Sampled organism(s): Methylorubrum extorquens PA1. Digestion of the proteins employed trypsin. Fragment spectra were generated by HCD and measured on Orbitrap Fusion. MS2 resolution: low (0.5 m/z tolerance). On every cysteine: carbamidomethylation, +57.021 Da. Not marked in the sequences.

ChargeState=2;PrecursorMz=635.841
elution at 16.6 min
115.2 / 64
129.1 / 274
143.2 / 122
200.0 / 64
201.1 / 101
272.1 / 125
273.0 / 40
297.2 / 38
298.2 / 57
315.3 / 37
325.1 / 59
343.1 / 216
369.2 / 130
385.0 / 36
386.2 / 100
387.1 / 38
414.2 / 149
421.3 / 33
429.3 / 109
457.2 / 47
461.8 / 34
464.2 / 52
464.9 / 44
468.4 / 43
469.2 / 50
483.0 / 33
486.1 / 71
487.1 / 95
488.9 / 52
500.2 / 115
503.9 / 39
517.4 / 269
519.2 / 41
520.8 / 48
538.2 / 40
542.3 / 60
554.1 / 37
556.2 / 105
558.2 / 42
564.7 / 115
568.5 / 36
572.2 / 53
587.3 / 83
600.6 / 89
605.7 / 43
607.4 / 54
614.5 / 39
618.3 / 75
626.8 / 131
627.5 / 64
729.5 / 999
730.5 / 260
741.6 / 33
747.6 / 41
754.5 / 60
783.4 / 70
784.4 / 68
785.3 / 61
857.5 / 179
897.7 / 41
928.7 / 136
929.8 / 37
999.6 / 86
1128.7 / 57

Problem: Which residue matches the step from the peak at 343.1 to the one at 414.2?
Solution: Observed 71.1, residue mass 71.0, matched to alanine (A).

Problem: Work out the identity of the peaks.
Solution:
- y5, 517.4
- y7, 729.5
- y8, 857.5
- y9, 928.7
- y9++, 464.9
- y10, 999.6
- y11, 1128.7
- y12++, 600.6
- b2, 143.2
- b3, 272.1
- b4, 343.1
- b5, 414.2
- b6, 542.3
- b8, 754.5
- a2, 115.2
- a4, 315.3
- a5, 386.2
- y4-NH3 or y8++, 429.3
- y10++ or y5-NH3, 500.2
- precursor-H2O++, 626.8
- y7 13C, 730.5
- y9 13C, 929.8

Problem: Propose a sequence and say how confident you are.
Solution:
* AAEAAKPDAGTLR | 99%

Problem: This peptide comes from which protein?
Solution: Methanol oxidation system protein MoxJ (moxJ, A0AAX3WCM5), residues 42 to 54; number of other genes with the same peptide: 2.

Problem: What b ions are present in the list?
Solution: b2, b3, b4, b5, b6 and b8.

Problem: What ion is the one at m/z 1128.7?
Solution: The peak at m/z 1128.7 is y11: the last 11 residues (EAAKPDAGTLR), charge 1+.